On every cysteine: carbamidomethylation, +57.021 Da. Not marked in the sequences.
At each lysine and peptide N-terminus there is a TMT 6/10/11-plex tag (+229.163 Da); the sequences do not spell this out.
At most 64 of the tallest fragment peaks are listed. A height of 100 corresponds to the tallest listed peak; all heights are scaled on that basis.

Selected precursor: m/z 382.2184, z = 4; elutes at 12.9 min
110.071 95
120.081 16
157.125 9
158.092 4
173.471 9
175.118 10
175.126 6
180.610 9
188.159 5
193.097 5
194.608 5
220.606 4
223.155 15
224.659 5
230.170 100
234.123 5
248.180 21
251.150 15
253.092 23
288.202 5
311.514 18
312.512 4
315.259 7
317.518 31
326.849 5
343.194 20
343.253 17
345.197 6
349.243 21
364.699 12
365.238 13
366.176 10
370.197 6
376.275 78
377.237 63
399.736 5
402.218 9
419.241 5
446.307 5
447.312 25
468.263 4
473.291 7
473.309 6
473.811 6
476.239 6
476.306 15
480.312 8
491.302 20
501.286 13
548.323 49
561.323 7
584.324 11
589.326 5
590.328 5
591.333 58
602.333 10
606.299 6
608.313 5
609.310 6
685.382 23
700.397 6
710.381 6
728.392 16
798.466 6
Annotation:
  230.170 intact tag
  110.071 imm H
  376.275 y1
  377.237 b1
  591.333 b3
  548.323 y3
  685.382 y4
  253.092 internal-DH
  349.243 a1
  343.194 y4(2+)
  491.302 y2
  728.392 b4
  120.081 imm F
  223.155 internal-HL-28
  251.150 internal-HL
  476.306 b2
  364.699 b4(2+)
  366.176 internal-DHL
  473.291 y2-18
  710.381 b4-18
  798.466 y5
  700.397 a4
  326.849 b6(3+)
  399.736 y5(2+)
  468.263 y6(2+)
  312.512 y6(3+)
Interpretation: FVDHLHGN[Deamidated]K
Reliability: 0.99
Elemental formula: C64[13C]8H110N16[15N]2O18; Mass error: -0.6 ppm; Explained intensity: 67%; Protein: Probable alpha/beta-glucosidase agdC (CTHT_0050770, G0SD45); Residues: 346-354; Species: Chaetomium thermophilum; Order not shown by the fragments: none

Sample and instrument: organism=Thermochaetoides thermophila. Protease used: trypsin. Acquisition details: instrument Q Exactive Plus, fragmentation HCD.